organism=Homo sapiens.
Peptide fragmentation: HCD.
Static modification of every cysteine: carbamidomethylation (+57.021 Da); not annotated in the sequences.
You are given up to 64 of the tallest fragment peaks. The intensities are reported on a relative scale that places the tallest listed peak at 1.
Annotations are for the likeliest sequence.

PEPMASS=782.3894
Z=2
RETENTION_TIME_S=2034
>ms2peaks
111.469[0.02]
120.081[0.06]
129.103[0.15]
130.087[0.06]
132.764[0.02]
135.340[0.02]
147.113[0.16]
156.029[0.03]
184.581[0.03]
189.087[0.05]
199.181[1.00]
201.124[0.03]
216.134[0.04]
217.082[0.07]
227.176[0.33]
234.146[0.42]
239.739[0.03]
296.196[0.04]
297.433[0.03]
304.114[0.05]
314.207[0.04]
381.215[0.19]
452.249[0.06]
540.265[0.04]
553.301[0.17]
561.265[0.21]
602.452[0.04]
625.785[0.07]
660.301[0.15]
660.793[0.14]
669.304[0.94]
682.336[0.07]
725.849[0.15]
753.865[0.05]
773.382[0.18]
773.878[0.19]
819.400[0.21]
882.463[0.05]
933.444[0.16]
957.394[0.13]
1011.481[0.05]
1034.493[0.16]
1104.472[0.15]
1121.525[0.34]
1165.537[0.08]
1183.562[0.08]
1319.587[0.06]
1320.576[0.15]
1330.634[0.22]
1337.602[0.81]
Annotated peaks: 147.11 y1 +K, 234.15 y2 +S, 381.22 y3 +F, 452.25 y4 +A, 553.30 y5 +T, 682.34 y6 +E, 819.40 y7 +H, 933.44 y8 +N, 1034.49 y9 +T, 1121.53 y10 +S, 561.27 y10 2+, 625.79 y11 2+ +E, 1337.60 y12 +S, 669.30 y12 2+, 725.85 y13 2+ +I, 227.18 b2 +LI, 314.21 b3 +S, 1011.48 b9, 1183.56 b11 +TA, 1330.63 b12 +F, 129.10 y1-H2O, 130.09 y1-NH3, 216.13 y2-H2O, 1319.59 y12-H2O, 1320.58 y12-NH3, 660.30 y12-H2O 2+, 660.79 y12-NH3 2+, 296.20 b3-H2O, 1165.54 b11-H2O, 199.18 a2, 773.38 parent-H2O 2+, 773.88 parent-NH3 2+, 189.09 internal-ST, 201.12 internal-IS, 217.08 internal-SE, 304.11 internal-SES, 120.08 F immonium
Proposed sequence: LISESTNHETAFSK
Estimated probability: 99%
Mods: none | Error: +4.2 ppm | From protein: Potassium voltage-gated channel subfamily A member 10 (KCNA10, Q16322) | Residues: 52-65 | Species: Homo sapiens | Order not fixed by the main ion series: none